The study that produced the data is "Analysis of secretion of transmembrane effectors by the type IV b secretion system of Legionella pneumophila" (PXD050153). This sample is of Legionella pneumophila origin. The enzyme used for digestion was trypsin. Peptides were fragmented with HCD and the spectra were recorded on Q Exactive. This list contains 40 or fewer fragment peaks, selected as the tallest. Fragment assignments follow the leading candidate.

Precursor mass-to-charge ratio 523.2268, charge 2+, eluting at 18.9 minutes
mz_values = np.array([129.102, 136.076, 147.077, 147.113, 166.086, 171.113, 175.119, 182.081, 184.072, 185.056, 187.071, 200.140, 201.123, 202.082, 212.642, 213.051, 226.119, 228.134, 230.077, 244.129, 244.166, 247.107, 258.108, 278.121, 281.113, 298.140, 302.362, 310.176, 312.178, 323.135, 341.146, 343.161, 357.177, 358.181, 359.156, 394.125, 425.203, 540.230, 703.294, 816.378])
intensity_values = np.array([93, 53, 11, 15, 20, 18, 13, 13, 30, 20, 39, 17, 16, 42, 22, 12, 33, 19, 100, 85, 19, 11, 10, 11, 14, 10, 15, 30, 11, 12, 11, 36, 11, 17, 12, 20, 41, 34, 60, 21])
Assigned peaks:
imm(Y): 136.076
y1: 182.081
a2: 202.082
b2-17: 213.051
b2: 230.077
int. DK: 244.129
y2: 310.176
b3: 343.161
int. DDK: 359.156
int. YDD: 394.125
y3: 425.203
y4: 540.230
y5: 703.294
y6: 816.378
Potential peptides:
1. NDIYDDKY - 0.99
Chemical formula: C46H64N10O18; Monoisotopic mass: 1044.4400 Da; Precursor mass error: -0.9 ppm; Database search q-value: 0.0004; Measured neutral mass: 1044.439 Da; Order not shown by the fragments: N1-D2